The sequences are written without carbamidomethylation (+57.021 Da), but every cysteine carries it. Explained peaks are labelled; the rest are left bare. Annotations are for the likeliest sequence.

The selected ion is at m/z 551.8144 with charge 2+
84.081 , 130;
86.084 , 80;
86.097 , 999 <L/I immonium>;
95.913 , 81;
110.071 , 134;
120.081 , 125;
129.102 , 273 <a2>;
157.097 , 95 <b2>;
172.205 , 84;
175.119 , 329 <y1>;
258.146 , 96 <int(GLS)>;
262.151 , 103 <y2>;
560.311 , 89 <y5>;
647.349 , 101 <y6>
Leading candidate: VGLSVSAVQSR
Posterior probability: 99%
Modified residues: none | Chemical formula: C46H83N15O16 | Bond coverage: 5 of 10 | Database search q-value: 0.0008 | Stretches of unproven order: V1-G2, L3-V5, A7-Q9

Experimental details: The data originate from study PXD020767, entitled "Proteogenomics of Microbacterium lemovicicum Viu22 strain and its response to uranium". Sample: Microbacterium sp. LEw-1055. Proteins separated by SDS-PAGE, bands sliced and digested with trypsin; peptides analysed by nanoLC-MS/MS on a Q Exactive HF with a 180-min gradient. Sample conditions: strain: Viu22. Digestion enzyme: trypsin. Tandem mass spectra were obtained on Q Exactive HF.